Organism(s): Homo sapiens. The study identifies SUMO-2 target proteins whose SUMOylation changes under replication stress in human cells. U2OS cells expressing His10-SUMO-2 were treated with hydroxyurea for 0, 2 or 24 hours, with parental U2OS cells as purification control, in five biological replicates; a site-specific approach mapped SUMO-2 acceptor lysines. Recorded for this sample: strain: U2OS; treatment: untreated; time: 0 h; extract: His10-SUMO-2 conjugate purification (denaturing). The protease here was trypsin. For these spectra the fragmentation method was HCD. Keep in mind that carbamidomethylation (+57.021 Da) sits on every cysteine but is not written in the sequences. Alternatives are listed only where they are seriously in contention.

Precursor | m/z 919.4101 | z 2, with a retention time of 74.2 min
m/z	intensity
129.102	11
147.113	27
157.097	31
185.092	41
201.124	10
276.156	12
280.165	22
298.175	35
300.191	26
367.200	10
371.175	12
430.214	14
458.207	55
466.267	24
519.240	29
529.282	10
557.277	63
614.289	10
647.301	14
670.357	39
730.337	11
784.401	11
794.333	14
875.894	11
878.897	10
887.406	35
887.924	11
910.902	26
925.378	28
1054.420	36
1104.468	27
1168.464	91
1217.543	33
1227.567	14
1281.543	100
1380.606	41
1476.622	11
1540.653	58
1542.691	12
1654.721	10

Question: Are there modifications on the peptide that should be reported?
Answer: Yep: oxidation on M10.

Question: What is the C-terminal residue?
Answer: K = lysine.

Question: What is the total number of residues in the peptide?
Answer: The peptide is 15 residues long.

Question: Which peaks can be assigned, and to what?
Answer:
129.102	y1-H2O
147.113	y1
157.097	a2
185.092	b2
276.156	y2
280.165	b3-H2O
298.175	b3
371.175	internal-PIC
430.214	a4
458.207	b4
519.240	y4
529.282	a5
557.277	b5
647.301	y5
670.357	b6
730.337	y6-CH4SO
784.401	b7
794.333	y6
875.894	y14++
887.406	parent-CH4SO++
910.902	parent-NH3++
925.378	y7
1054.420	y8
1104.468	y9-CH4SO
1168.464	y9
1217.543	y10-CH4SO
1281.543	y10
1380.606	y11
1540.653	y12

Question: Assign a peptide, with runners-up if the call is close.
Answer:
* SPICVLNEMM(+15.99)QNEEK (prob. 0.98)

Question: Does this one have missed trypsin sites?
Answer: Missed sites: 0.